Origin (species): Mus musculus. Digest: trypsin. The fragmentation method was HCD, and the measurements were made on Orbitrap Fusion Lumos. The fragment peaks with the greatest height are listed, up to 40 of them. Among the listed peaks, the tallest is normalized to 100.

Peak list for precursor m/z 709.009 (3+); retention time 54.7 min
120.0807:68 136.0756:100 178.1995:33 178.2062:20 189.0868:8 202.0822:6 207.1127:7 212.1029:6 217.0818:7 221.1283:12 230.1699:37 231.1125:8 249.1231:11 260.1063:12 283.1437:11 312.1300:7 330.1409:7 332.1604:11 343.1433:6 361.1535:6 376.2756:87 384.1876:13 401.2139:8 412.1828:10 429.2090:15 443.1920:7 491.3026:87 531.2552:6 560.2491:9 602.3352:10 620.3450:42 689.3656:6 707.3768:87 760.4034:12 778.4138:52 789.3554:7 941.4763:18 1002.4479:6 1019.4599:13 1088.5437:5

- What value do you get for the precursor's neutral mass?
  From (m/z − 1.00728) × 3 we get 2124.005 Da.

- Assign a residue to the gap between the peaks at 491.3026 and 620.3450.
  The spacing comes out at 129.0424. That corresponds to glutamate (E), residue mass 129.0426.

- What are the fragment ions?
  - imm F, 120.0807
- imm Y, 136.0756
- SE-CO internal, 189.0868
- SN internal, 202.0822
- SE internal, 217.0818
- TF-CO internal, 221.1283
- intact tag, 230.1699
- TF-H2O internal, 231.1125
- TF internal, 249.1231
- MQ internal, 260.1063
- b4-H2O, 312.1300
- b4, 330.1409
- MQT-H2O internal, 343.1433
- MQT internal, 361.1535
- y1, 376.2756
- a5, 401.2139
- b5-NH3, 412.1828
- b5, 429.2090
- y2, 491.3026
- b6, 560.2491
- y3-H2O, 602.3352
- y3, 620.3450
- y4-H2O, 689.3656
- y4, 707.3768
- y5-H2O, 760.4034
- y5, 778.4138
- b8, 789.3554
- y6, 941.4763
- b10-H2O, 1019.4599
- y7, 1088.5437

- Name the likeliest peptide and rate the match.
    AGSNVMQTFTFYASEDK(+229.16) (99%)

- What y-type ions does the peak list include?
  y1, y2, y3, y4, y5, y6 and y7.

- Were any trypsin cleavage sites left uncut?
  It has none.

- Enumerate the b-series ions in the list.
  b4, b5, b6 and b8.

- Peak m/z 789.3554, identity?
  The peak at m/z 789.3554 is the ion b8, which here means the first 8 residues (AGSNVMQT), charge 1+.